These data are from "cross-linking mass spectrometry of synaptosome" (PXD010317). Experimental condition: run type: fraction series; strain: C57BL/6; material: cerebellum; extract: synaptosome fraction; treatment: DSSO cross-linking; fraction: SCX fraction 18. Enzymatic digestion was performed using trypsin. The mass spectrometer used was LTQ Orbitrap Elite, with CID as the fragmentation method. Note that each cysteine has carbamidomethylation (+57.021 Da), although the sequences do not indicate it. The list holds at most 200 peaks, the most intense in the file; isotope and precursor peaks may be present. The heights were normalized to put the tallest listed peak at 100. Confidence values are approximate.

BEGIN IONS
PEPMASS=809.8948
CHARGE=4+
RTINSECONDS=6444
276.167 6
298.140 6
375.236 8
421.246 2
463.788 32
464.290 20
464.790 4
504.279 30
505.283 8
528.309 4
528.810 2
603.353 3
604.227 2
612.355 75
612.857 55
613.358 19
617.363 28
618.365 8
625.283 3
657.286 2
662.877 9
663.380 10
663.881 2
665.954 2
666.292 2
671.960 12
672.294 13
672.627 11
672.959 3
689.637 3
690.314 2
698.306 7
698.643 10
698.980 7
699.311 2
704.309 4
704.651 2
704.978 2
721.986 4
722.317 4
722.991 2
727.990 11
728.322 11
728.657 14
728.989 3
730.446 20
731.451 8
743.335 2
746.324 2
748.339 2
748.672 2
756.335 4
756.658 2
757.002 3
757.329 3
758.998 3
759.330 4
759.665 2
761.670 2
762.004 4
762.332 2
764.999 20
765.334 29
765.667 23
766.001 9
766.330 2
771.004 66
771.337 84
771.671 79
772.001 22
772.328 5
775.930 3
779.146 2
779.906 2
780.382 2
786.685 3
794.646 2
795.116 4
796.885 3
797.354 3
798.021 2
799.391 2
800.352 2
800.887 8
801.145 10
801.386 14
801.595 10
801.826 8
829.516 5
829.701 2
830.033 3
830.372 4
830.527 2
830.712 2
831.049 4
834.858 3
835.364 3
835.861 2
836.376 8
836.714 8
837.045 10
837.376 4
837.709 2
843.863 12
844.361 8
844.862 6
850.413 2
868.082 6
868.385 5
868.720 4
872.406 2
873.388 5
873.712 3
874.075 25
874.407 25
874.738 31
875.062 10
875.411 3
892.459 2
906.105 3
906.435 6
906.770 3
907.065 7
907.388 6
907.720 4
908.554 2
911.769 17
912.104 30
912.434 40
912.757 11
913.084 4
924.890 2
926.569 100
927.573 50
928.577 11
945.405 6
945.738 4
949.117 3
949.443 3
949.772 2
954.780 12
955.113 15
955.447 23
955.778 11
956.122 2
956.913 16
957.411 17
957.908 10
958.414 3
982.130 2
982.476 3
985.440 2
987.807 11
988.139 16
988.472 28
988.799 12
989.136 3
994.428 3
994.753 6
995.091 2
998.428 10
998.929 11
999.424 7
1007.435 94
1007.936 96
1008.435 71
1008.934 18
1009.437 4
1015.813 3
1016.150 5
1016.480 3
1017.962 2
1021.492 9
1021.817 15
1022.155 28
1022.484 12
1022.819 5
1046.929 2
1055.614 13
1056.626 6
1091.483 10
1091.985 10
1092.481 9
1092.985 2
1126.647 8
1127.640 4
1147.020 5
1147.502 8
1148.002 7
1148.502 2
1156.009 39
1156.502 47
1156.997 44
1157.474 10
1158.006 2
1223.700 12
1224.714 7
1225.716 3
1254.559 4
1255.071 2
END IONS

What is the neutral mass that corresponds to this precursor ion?
Result 3235.550 Da; calc: (m/z − 1.00728) × 4.

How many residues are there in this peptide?
The peptide has 29 residues.

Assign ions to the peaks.
276.17 = y2 +TR; 375.24 = y3 +V; 504.28 = y4 +E; 617.36 = y5 +L; 730.45 = y6 +L; 829.52 = y7 +V; 926.57 = y8 +P; 463.79 = y8++; 1055.61 = y9 +E; 528.31 = y9++; 1126.65 = y10 +A; 1223.70 = y11 +P; 612.36 = y11++; 662.88 = y12++ +T; 775.93 = y14++ +PE; 800.35 = b14++; 843.86 = b15++ +S; 956.91 = b17++ +PE; 1007.44 = b18++ +T; 671.96 = b18+++; 704.31 = b19+++ +P; 1091.48 = b20++ +A; 727.99 = b20+++; 1156.01 = b21++ +E; 771.00 = b21+++; 836.38 = b23+++ +PV; 874.08 = b24+++ +L; 911.77 = b25+++ +L; 954.78 = b26+++ +E; 987.81 = b27+++ +V; 1021.49 = b28+++ +T; 908.55 = y8-H2O; 603.35 = y11-H2O++; 998.43 = b9-NH3; 1157.47 = b10-H2O; 834.86 = b15-H2O++; 298.14 = internal-PAE; 625.28 = internal-PETPAE; 464.29 = y8++ isotope; 464.79 = y8++ 2nd isotope; 505.28 = y4 isotope; 528.81 = y9++ isotope; 612.86 = y11++ isotope; 613.36 = y11++ 2nd isotope; 618.37 = y5 isotope; 663.38 = y12++ isotope; 663.88 = y12++ 2nd isotope; 672.29 = b18+++ isotope; 672.63 = b18+++ 2nd isotope; 672.96 = b18+++ 3rd isotope; 728.32 = b20+++ isotope; 728.66 = b20+++ 2nd isotope; 728.99 = b20+++ 3rd isotope; 731.45 = y6 isotope; 771.34 = b21+++ isotope; 771.67 = b21+++ 2nd isotope; 772.00 = b21+++ 3rd isotope; 835.36 = b15-H2O++ isotope; 835.86 = b15-H2O++ 2nd isotope; 836.71 = b23+++ isotope; 837.05 = b23+++ 2nd isotope; 837.38 = b23+++ 3rd isotope; 844.36 = b15++ isotope; 844.86 = b15++ 2nd isotope; 874.41 = b24+++ isotope; 874.74 = b24+++ 2nd isotope; 912.10 = b25+++ isotope; 912.43 = b25+++ 2nd isotope; 927.57 = y8 isotope; 928.58 = y8 2nd isotope; 955.11 = b26+++ isotope; 955.45 = b26+++ 2nd isotope; 955.78 = b26+++ 3rd isotope; 957.41 = b17++ isotope; 957.91 = b17++ 2nd isotope; 958.41 = b17++ 3rd isotope; 988.14 = b27+++ isotope; 988.47 = b27+++ 2nd isotope; 988.80 = b27+++ 3rd isotope; 999.42 = b9-NH3 isotope; 1007.94 = b18++ isotope; 1008.44 = b18++ 2nd isotope; 1008.93 = b18++ 3rd isotope; 1056.63 = y9 isotope; 1091.99 = b20++ isotope; 1092.48 = b20++ 2nd isotope; 1092.99 = b20++ 3rd isotope; 1156.50 = b21++ isotope; 1157.00 = b21++ 2nd isotope; 1224.71 = y11 isotope; 1225.72 = y11 2nd isotope

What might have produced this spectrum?
GRCPSSCPLCHVTSSPETPAEPVLLEVTR
Assignment confidence: 99%
Other contenders: -